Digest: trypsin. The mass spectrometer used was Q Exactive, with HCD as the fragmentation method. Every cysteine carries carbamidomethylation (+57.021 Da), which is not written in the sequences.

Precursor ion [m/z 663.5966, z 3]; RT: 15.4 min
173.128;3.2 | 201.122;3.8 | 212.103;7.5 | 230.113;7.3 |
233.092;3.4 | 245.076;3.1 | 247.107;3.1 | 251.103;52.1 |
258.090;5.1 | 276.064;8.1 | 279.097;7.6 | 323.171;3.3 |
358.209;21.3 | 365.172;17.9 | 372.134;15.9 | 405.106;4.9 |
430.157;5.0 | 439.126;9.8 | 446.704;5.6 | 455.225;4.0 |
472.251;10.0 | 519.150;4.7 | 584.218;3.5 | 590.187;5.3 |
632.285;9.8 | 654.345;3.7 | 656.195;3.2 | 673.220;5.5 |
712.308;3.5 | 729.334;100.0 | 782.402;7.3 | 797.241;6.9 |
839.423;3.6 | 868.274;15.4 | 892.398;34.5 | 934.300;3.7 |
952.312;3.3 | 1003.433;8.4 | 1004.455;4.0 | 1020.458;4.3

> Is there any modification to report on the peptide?
No.

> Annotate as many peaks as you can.
358.209 [y3] | 472.251 [y4] | 632.285 [y5] | 729.334 [y6] | 365.172 [y6++] | 892.398 [y7] | 446.704 [y7++] | 1020.458 [y8] | 279.097 [b2] | 439.126 [b3] | 797.241 [b6] | 868.274 [b7] | 455.225 [y4-NH3] | 712.308 [y6-NH3] | 1003.433 [y8-NH3] | 251.103 [a2] | 212.103 [internal-NP] | 230.113 [internal-TQ] | 245.076 [internal-DE] | 258.090 [internal-PC] | 276.064 [internal-CD] | 372.134 [internal-PCN] | 405.106 [internal-CDE] | 430.157 [internal-DENA] | 519.150 [internal-CDEN]

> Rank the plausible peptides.
DYCDENATQYPCNPNK
Estimated probability: 0.99

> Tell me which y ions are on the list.
y3, y4, y5, y6, y7 and y8.

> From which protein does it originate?
Endochitinase EP3 (EP3, Q9M2U5, Arabidopsis thaliana), residues 152 to 167; it is shared, with other genes numbering 1.

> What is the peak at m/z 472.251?
m/z 472.251 corresponds to y4, i.e. the last 4 residues (NPNK), charge 1+.

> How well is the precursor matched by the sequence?
By calculation the m/z is 663.5965, which means an error of +0.2 ppm.